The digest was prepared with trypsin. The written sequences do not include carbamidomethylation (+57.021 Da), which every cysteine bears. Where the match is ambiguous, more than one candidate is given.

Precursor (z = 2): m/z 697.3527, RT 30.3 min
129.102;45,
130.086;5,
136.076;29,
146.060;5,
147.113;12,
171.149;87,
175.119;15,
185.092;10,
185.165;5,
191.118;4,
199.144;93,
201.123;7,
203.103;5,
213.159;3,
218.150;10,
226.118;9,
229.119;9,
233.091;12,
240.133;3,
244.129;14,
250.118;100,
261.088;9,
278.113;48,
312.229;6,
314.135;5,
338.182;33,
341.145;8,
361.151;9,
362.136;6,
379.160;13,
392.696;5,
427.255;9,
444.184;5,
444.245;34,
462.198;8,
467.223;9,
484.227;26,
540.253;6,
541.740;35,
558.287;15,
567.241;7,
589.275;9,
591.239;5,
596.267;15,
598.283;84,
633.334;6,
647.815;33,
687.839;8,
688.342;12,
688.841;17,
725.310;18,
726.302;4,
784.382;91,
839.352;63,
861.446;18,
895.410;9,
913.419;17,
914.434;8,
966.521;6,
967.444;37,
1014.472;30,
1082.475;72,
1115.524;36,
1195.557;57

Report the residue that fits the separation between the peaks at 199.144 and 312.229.
Delta = 113.085; match: leucine or isoleucine (L/I) (residue mass 113.084).

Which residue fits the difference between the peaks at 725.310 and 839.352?
A residue mass of 114.043, that of asparagine (N), matches the observed gap of 114.042.

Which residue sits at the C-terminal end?
R = arginine.

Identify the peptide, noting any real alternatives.
VVIDKNEEEYR
Probability: 99%

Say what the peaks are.
136.076 -> immonium Y, 171.149 -> a2, 175.119 -> y1, 185.165 -> int(VI-CO), 199.144 -> b2, 201.123 -> int(ID-CO), 213.159 -> int(VI), 229.119 -> int(ID), 244.129 -> int(DK), 312.229 -> b3, 338.182 -> y2, 427.255 -> b4, 467.223 -> y3, 484.227 -> y7^2+, 541.740 -> y8^2+, 589.275 -> y9-H2O^2+, 596.267 -> y4, 598.283 -> y9^2+, 647.815 -> y10^2+, 688.342 -> precursor-H2O^2+, 688.841 -> precursor-NH3^2+, 725.310 -> y5, 839.352 -> y6, 967.444 -> y7, 1082.475 -> y8, 1195.557 -> y9

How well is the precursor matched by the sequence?
The error is +1.7 ppm, given a calculated m/z of 697.3515.